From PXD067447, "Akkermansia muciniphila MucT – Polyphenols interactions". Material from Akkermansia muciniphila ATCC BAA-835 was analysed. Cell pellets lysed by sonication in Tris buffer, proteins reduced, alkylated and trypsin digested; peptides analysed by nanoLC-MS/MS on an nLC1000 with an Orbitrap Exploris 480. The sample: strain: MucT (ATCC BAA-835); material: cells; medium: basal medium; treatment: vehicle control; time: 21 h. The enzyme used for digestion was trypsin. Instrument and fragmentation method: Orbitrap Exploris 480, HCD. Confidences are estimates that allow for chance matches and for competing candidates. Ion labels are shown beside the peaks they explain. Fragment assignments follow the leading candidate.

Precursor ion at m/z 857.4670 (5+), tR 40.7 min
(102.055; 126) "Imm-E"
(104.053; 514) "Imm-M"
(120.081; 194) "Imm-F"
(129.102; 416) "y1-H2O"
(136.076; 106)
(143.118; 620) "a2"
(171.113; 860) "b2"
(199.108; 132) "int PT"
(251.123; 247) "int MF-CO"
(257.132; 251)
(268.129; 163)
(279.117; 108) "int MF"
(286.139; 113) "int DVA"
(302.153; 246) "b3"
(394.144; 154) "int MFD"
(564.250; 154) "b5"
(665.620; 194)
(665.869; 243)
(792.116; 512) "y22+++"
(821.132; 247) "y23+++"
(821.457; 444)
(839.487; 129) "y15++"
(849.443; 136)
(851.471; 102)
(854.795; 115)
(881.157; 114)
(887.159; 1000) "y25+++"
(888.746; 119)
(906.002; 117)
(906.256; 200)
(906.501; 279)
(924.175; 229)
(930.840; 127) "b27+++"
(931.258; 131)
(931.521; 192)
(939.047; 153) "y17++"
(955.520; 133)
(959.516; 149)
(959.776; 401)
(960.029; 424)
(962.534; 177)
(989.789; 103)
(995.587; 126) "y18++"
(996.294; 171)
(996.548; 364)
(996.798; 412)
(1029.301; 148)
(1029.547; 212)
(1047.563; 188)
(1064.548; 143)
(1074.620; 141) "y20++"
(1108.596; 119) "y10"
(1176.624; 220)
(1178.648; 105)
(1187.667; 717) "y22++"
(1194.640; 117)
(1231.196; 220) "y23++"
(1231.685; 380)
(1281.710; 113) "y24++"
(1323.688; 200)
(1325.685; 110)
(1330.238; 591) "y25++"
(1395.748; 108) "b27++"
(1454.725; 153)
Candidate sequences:
1. VAMFDVAGVHIELLEPTSPESAIAKAIEKKGEGIHHIAFK [probable]
PTMs: none
Chemical formula: C195H312N50O56S
Monoisotopic mass: 4282.2824 Da
Error: +3.8 ppm
Explained intensity: 52%
Cleavages seen: 13 of 39
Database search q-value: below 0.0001
Species: Akkermansia muciniphila
Precursor neutral mass: 4282.299 Da